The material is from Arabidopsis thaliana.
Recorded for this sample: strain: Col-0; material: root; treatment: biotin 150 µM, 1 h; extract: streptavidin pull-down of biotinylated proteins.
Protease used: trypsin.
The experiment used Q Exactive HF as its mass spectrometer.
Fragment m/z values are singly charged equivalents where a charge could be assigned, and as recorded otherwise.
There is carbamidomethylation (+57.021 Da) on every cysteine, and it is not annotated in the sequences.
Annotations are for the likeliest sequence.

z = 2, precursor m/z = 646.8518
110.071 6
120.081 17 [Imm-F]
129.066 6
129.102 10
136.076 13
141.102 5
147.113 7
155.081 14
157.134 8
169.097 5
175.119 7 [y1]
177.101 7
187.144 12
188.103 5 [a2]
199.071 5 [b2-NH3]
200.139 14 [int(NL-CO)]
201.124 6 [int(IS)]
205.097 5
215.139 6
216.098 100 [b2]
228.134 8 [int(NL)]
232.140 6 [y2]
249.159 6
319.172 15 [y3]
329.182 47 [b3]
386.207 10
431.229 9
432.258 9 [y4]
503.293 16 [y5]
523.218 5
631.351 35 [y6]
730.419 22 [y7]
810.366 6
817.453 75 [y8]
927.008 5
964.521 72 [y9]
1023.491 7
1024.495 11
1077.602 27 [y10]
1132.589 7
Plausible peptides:
#1 TNLFSVQAISGR	99%
PTMs: none; Molecular formula: C56H93N17O18; Monoisotopic mass: 1291.6884 Da; Precursor error: +0.5 ppm; Neutral mass: 1291.689 Da